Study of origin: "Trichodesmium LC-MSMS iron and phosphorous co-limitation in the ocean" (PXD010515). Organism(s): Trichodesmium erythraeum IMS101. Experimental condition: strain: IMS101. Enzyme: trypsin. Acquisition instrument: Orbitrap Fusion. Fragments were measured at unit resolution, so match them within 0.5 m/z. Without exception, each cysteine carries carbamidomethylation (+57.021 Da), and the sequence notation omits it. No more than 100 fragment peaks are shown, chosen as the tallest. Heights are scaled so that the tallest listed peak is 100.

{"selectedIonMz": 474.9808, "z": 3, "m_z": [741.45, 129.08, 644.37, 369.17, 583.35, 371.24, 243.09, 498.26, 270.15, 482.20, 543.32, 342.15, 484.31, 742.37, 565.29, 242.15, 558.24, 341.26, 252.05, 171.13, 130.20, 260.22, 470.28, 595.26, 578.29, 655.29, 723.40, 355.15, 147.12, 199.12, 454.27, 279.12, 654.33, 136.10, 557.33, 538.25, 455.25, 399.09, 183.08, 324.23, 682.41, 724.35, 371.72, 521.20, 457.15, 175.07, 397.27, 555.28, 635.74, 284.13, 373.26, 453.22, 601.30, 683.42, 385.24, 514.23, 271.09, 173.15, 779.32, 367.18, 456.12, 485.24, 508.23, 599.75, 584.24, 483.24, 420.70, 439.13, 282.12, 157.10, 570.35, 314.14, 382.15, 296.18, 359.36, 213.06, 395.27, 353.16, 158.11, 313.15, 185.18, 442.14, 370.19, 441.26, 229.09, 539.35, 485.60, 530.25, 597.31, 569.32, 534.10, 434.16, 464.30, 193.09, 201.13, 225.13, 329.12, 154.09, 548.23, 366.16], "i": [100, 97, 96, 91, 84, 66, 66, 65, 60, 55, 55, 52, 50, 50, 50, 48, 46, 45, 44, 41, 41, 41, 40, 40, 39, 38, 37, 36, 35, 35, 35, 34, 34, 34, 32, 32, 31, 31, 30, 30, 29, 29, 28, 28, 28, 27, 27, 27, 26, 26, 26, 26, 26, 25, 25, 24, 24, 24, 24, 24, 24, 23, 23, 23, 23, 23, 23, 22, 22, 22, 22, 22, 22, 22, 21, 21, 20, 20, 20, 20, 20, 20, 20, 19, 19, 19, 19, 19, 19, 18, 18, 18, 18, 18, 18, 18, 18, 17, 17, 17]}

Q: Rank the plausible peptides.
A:
#1 LKIEVVPTAVLLK: very high, 99%

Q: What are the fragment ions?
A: {"y1": 147.12, "y2": 260.22, "y3": 373.26, "y5": 543.32, "y6": 644.37, "y7": 741.45, "y7 2+": 371.24, "y8 2+": 420.70, "y9 2+": 470.28, "y12 2+": 655.29, "b2": 242.15, "b4": 484.31, "b5": 583.35, "b6": 682.41, "b6 2+": 342.15, "y1-H2O": 129.08, "y4-H2O": 454.27, "b2-NH3": 225.13, "b3 or y3-H2O": 355.15, "b5 iso1": 584.24, "y7 iso1": 742.37}

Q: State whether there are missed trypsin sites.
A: Cleavage did not occur after K2; the total is 1.

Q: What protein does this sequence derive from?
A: Methylamine utilisation protein MauE domain-containing protein (Tery_4386, Q10WJ9), residues 266 to 278.

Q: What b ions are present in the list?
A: b2, b4, b5 and b6.